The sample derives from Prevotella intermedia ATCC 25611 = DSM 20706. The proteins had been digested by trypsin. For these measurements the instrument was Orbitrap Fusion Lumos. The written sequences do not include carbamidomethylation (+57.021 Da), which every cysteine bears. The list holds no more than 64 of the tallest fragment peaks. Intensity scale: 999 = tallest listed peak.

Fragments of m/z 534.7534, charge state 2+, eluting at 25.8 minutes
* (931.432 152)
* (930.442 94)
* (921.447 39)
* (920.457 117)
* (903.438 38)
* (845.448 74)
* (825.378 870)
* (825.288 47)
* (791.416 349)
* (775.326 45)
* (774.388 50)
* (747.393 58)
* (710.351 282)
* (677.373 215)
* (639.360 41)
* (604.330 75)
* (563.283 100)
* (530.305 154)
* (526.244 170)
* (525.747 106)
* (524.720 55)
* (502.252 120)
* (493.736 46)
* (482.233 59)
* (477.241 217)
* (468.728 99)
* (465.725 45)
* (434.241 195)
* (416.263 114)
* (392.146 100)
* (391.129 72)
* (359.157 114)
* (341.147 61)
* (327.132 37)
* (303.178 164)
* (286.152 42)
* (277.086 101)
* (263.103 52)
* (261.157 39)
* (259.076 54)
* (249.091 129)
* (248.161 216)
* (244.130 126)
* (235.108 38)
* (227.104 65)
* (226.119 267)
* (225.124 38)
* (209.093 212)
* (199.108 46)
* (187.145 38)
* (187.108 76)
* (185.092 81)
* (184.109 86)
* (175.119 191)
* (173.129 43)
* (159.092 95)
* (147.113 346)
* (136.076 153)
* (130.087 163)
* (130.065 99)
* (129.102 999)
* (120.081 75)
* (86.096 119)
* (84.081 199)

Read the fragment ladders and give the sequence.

The precursor at m/z 534.7534, charge 2+, has a neutral mass of 1067.492 Da.

Take water plus a proton (19.018) as the start and read the y series from the C-terminus:
y1 147.113: +128.095 = K
y2 248.161: +101.048 = T
y3 434.241: +186.080 = W
y4 563.283: +129.042 = E
y5 710.351: +147.068 = F
y6 825.378: +115.027 = D
Last y ion to MH+: 243.12 = a gap, perhaps D + K, or R + S

Reading the b ions from the N-terminus, with a proton (1.007) as the start:
b2 244.130: +243.123 = a gap, perhaps D + K, or R + S
b3 359.157: +115.027 = D

Combined: [243.123 Da]DFEWTK. These steps give only the mass of each gap.

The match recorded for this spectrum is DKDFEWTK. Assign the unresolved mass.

- DK: calculated 243.122, observed 243.123
The whole peptide comes to 1067.492 Da, against 1067.492 measured.

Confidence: very high, 99%
Ions assigned: 147.11 is y1 | 248.16 is y2 | 434.24 is y3 | 563.28 is y4 | 710.35 is y5 | 825.38 is y6 | 477.24 is y7^2+ | 244.13 is b2 | 359.16 is b3 | 129.10 is y1-H2O | 130.09 is y1-NH3 | 468.73 is y7-NH3^2+ | 226.12 is b2-H2O | 227.10 is b2-NH3 | 341.15 is b3-H2O | 525.75 is p-H2O^2+ | 526.24 is p-NH3^2+ | 235.11 is internal DF-CO | 263.10 is internal DF | 392.15 is internal DFE | 84.08 is immonium K-NH3 | 120.08 is immonium F | 159.09 is immonium W